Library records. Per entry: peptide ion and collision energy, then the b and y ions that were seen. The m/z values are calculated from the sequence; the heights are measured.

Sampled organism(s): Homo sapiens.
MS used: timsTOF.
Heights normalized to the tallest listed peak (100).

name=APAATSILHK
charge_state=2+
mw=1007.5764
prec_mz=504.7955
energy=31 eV
# m/e | Intensity | Ion
284.172 | 51 | y2
412.219 | 53 | b5
597.372 | 15 | y5
698.420 | 84 | y6
769.457 | 100 | y7
840.494 | 41 | y8
937.547 | 31 | y9

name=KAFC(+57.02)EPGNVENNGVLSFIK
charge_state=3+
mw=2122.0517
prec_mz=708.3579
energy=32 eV
# m/e | Intensity | Ion
502.237 | 100 | b9++
507.238 | 45 | b4
607.381 | 24 | y5
636.281 | 36 | b5
706.450 | 37 | y6
733.334 | 65 | b6
790.355 | 29 | b7
808.918 | 38 | y15++
888.933 | 52 | y16++
904.398 | 26 | b8

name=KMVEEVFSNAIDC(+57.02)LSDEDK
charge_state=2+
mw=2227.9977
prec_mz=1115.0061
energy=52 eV
# m/e | Intensity | Ion
359.211 | 43 | b3
391.182 | 57 | y3
488.254 | 8 | b4
593.241 | 49 | y5
706.325 | 61 | y6
716.365 | 21 | b6
863.433 | 66 | b7
866.356 | 100 | y7
950.465 | 43 | b8
981.383 | 79 | y8
1064.508 | 62 | b9
1094.467 | 8 | y9
1279.547 | 21 | y11

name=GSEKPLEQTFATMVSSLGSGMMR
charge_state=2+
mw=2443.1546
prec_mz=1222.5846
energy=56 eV
# m/e | Intensity | Ion
402.198 | 66 | b4
494.221 | 76 | y4
612.335 | 19 | b6
741.378 | 26 | b7
751.359 | 19 | y7
869.436 | 24 | b8
925.423 | 66 | y9
1256.580 | 100 | y12
1474.685 | 30 | y14

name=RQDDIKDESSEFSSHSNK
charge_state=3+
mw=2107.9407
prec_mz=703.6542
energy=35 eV
# m/e | Intensity | Ion
348.188 | 37 | y3
436.217 | 74 | b7++
485.247 | 44 | y4
500.738 | 31 | b8++
515.221 | 45 | b4
544.254 | 55 | b9++
572.279 | 40 | y5
628.305 | 76 | b5
652.292 | 64 | b11++
659.311 | 97 | y6
725.826 | 100 | b12++
756.400 | 35 | b6
797.871 | 77 | y14++
806.379 | 48 | y7
871.427 | 19 | b7
924.903 | 7 | b16++
935.422 | 38 | y8
1022.454 | 63 | y9
1109.486 | 54 | y10
1624.708 | 15 | b14